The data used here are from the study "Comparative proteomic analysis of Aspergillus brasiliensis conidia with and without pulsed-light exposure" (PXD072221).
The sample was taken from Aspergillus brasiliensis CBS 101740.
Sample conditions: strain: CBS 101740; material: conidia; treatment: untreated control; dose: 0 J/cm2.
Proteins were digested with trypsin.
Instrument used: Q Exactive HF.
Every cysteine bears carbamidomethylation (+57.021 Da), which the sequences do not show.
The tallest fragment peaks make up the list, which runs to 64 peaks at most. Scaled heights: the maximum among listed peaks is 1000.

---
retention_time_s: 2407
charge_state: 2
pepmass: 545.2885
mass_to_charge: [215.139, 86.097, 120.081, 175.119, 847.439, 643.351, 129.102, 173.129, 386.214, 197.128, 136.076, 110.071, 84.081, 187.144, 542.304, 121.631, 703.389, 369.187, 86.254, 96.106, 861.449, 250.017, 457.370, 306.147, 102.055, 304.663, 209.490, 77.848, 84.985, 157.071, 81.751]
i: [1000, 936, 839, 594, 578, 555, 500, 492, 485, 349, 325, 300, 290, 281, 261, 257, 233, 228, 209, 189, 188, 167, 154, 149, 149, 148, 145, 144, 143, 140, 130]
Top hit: EIGFTGVPNR - 99%
Molecular formula: C48H76N14O15; Theoretical neutral mass: 1088.5615 Da; Error: +0.9 ppm; Share of listed intensity explained: 57%; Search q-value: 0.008; Organism: Aspergillus brasiliensis; Measured neutral mass: 1088.562 Da; Stretches of unproven order: E1-I2, G3-F4, G6-V7, P8-N9
Peaks accounted for: 86.097 = immonium L/I, 102.055 = a1, 120.081 = immonium F, 175.119 = y1, 197.128 = internal-VP, 215.139 = a2, 369.187 = y3-17, 386.214 = y3, 542.304 = y5, 643.351 = y6, 847.439 = y8